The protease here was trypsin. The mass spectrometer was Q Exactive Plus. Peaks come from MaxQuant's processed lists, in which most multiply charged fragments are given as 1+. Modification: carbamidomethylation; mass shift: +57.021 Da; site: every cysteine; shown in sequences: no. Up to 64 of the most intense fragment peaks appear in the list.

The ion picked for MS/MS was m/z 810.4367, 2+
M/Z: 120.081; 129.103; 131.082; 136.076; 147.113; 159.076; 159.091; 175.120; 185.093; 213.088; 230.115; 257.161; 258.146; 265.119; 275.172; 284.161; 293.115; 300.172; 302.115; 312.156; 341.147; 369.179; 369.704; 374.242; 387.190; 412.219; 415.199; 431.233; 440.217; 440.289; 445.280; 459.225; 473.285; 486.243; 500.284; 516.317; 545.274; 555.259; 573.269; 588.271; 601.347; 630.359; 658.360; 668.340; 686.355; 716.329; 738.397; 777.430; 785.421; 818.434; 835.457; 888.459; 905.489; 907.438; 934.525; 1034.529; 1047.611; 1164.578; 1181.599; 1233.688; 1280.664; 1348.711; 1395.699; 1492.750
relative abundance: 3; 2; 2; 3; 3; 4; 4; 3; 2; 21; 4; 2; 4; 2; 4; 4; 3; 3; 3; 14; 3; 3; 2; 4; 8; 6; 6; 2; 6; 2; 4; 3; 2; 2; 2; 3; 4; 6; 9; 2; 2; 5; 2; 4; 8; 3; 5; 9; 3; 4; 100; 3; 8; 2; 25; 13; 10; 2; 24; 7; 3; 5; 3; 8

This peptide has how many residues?
The peptide is 14 residues long.

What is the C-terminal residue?
The residue is arginine (R).

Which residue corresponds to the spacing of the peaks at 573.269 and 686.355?
Spacing 113.086 -> leucine or isoleucine (L/I), residue mass 113.084.

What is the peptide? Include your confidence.
1. SALDWLVPHQANLR (99%)

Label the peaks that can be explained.
131.08 -> a2 | 159.08 -> b2 | 159.09 -> Imm-W | 175.12 -> y1 | 300.17 -> int WL | 302.12 -> int DW | 369.18 -> b4-H2O | 387.19 -> b4 | 415.20 -> int LDW | 473.29 -> y4 | 545.27 -> a5 | 555.26 -> b5-H2O | 573.27 -> b5 | 601.35 -> y5 | 658.36 -> a6 | 668.34 -> b6-H2O | 686.36 -> b6 | 738.40 -> y6 | 785.42 -> b7 | 818.43 -> y7-NH3 | 835.46 -> y7 | 934.53 -> y8 | 1047.61 -> y9 | 1233.69 -> y10 | 1348.71 -> y11

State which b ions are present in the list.
b2, b4, b5, b6 and b7.

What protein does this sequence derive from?
Beta-ketoacyl-[acyl-carrier-protein] synthase III (fabH, A0A157D3D5), residues 236 to 249.

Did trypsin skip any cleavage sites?
Missed sites: 0.

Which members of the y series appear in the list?
y1, y4, y5, y6, y7, y8, y9, y10 and y11.